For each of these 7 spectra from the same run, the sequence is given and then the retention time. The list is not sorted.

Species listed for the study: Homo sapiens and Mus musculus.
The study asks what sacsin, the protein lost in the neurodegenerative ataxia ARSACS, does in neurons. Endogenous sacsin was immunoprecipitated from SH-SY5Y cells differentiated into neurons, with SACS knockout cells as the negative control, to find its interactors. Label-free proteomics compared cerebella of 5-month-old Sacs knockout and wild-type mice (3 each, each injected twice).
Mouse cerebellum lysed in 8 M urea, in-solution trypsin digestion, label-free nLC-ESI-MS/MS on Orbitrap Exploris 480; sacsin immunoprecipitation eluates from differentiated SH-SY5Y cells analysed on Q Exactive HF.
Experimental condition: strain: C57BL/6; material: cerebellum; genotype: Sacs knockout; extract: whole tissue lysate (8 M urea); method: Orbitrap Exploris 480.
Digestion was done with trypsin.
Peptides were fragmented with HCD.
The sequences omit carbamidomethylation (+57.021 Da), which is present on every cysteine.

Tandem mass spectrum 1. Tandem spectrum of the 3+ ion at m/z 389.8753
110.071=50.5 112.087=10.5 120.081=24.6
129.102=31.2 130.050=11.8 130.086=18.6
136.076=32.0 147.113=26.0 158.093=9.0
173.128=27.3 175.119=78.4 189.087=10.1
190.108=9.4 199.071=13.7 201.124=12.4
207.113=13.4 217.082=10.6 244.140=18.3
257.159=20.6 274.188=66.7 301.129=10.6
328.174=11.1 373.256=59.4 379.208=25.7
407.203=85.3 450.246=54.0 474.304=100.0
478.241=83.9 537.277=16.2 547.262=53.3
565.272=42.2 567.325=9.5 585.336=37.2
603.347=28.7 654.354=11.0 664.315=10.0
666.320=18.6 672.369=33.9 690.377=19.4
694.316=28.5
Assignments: 175.119 y(1) +R, 274.188 y(2) +V, 373.256 y(3) +V, 474.304 y(4) +T, 603.347 y(5) +E, 690.377 y(6) +S, 244.140 b(2) +RS, 407.203 b(3) +Y, 478.241 b(4) +A, 565.272 b(5) +S, 694.316 b(6) +E, 158.093 y(1)-17, 257.159 y(2)-17, 585.336 y(5)-18, 672.369 y(6)-18, 547.262 b(5)-18, 379.208 a(3), 450.246 a(4), 537.277 a(5), 666.320 a(6), 173.128 internal-TV-28, 189.087 internal-SE-28, 199.071 internal-SE-18, 201.124 internal-TV, 217.082 internal-SE, 112.087 imm(R-17), 136.076 imm(Y)
Match: RSYASETVVR (prob. 0.99)
Retention time: 15.8 min

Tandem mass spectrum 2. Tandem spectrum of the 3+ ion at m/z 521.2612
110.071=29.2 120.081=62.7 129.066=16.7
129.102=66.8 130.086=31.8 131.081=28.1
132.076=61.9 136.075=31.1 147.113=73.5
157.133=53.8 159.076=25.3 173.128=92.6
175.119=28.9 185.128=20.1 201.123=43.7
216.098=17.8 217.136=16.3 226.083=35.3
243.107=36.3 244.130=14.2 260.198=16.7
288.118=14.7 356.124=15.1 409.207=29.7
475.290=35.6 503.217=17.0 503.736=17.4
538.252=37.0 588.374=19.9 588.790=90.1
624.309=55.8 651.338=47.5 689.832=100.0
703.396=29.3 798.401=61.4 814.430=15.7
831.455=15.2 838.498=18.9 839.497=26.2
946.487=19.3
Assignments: 147.113 y(1) +K, 260.198 y(2) +L, 475.290 y(4) +TN, 588.374 y(5) +I, 703.396 y(6) +D, 831.455 y(7) +Q, 946.487 y(8) +D, 159.076 b(2) +SA, 288.118 b(3) +E, 503.217 b(5) +TN, 129.102 y(1)-18, 130.086 y(1)-17, 814.430 y(7)-17, 131.081 a(2)
Match: SAETNIDQDITNLK (prob. 0.99)
Retention time: 46.8 min

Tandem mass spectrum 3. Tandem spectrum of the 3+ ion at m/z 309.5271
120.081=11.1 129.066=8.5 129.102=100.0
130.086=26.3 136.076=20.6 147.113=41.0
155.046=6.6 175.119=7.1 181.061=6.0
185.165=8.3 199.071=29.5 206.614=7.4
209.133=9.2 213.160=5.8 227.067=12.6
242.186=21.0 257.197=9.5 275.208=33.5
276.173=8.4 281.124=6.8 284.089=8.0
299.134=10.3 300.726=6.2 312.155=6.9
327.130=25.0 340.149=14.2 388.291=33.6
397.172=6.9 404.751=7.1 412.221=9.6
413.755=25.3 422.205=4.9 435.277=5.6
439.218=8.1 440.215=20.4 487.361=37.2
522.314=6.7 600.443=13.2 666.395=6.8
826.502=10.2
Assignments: 147.113 y(1) +K, 275.208 y(2) +K, 388.291 y(3) +L, 487.361 y(4) +V, 199.071 b(2) +(-17.03)-QS, 312.155 b(3) +L, 440.215 b(4) +Q, 129.102 y(1)-18, 130.086 y(1)-17, 257.197 y(2)-18, 181.061 b(2)-18, 422.205 b(4)-18, 412.221 a(4)
Match: (-17.03)-QSLQVLKK (prob. 0.99)
Retention time: 17.0 min

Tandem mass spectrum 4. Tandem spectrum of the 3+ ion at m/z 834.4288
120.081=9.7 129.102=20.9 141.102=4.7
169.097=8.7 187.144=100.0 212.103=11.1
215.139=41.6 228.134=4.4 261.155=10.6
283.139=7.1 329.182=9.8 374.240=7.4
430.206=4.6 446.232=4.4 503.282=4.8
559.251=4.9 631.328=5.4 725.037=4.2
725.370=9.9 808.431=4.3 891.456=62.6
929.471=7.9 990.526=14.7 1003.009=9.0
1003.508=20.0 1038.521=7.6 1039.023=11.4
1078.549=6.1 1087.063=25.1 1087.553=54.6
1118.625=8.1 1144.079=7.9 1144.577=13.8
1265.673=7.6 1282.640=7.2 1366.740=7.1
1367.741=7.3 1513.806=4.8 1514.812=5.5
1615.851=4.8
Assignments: 261.155 y(3) +GGK, 374.240 y(4) +L, 503.282 y(5) +E, 891.456 y(8) +PYQ, 446.232 y(8)^2, 990.526 y(9) +V, 1118.625 y(10) +K, 1366.740 y(12) +TF, 1513.806 y(13) +F, 929.471 y(16)^2 +NET, 1003.009 y(17)^2 +F, 1038.521 y(18)^2 +A, 725.037 y(19)^3 +P, 1144.079 y(20)^2 +N, 215.139 b(2) +TL, 329.182 b(3) +N, 129.102 y(1)-18, 1078.549 y(19)-17^2, 187.144 a(2), 141.102 internal-PA-28, 169.097 internal-PA, 212.103 internal-NP, 228.134 internal-LN, 283.139 internal-NPA, 430.206 internal-NPAF, 559.251 internal-PAFNE, 120.081 imm(F), 725.370 y(19)^3 M+1, 1003.508 y(17)^2 M+1, 1039.023 y(18)^2 M+1, 1144.577 y(20)^2 M+1, 1367.741 y(12) M+1, 1514.812 y(13) M+1
Match: TLNPAFNETFTFKVPYQELGGK (prob. 0.99)
Retention time: 68.4 min

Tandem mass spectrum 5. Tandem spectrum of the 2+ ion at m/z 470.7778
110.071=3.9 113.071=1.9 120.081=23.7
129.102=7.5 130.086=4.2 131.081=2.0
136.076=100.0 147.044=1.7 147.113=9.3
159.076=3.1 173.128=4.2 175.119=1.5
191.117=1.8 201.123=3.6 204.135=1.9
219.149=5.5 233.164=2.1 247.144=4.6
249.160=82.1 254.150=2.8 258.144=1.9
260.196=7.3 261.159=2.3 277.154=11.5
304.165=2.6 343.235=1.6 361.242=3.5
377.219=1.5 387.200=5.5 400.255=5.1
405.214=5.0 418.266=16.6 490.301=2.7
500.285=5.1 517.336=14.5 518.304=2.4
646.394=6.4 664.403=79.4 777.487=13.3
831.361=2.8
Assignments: 147.113 y(1) +K, 260.196 y(2) +L, 361.242 y(3) +T, 418.266 y(4) +G, 517.336 y(5) +V, 664.403 y(6) +F, 777.487 y(7) +I, 277.154 b(2) +YI, 129.102 y(1)-18, 130.086 y(1)-17, 343.235 y(3)-18, 400.255 y(4)-18, 201.123 y(4)-17^2, 646.394 y(6)-18, 249.160 a(2), 131.081 internal-GT-28, 159.076 internal-GT, 219.149 internal-FV-28, 233.164 internal-IF-28, 247.144 internal-FV, 258.144 internal-VGT, 261.159 internal-IF, 304.165 internal-FVG, 405.214 internal-FVGT, 120.081 imm(F), 136.076 imm(Y)
Match: YIFVGTLK (prob. 0.99)
Retention time: 47.4 min

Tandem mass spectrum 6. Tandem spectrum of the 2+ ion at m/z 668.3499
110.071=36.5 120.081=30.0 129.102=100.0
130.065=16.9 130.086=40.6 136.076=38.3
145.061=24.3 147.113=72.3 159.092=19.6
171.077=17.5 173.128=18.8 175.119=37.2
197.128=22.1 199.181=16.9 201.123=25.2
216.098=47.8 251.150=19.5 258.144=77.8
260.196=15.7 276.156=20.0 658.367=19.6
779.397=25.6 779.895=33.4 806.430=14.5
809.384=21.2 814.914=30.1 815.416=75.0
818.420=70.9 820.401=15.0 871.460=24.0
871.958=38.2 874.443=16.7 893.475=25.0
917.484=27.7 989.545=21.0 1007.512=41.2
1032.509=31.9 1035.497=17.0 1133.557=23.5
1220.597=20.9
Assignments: 147.113 y(1) +K, 260.196 y(2) +L, 806.430 y(7), 893.475 y(8) +S, 1007.512 y(9) +N, 145.061 b(2) +SG, 216.098 b(3) +A, 129.102 y(1)-18, 130.086 y(1)-17, 120.081 imm(F)
Match: SGALNSNDAFVLK (prob. 0.99)
Retention time: 44.1 min

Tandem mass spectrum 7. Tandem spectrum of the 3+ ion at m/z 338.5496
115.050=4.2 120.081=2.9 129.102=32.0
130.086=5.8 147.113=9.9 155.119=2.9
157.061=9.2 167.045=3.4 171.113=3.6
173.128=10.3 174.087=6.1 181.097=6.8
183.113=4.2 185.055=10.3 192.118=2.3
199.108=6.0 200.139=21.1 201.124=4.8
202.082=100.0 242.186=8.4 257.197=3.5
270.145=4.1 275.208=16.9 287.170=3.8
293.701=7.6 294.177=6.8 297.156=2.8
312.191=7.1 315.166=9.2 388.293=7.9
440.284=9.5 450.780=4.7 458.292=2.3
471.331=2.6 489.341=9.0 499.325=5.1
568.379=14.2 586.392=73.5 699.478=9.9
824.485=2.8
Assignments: 147.113 y(1) +K, 275.208 y(2) +K, 388.293 y(3) +I, 489.341 y(4) +T, 586.392 y(5) +P, 293.701 y(5)^2, 699.478 y(6) +I, 450.780 y(8)^2 +SN, 201.124 b(2) +IS, 315.166 b(3) +N, 129.102 y(1)-18, 130.086 y(1)-17, 257.197 y(2)-18, 471.331 y(4)-18, 568.379 y(5)-18, 183.113 b(2)-18, 297.156 b(3)-18, 173.128 a(2), 287.170 a(3), 171.113 internal-PT-28, 174.087 internal-SN-28, 181.097 internal-PT-18, 199.108 internal-PT, 202.082 internal-SN, 242.186 internal-IK, 312.191 internal-IPT, 440.284 internal-PTIK
Match: ISNIPTIKK (prob. 0.99)
Retention time: 22.0 min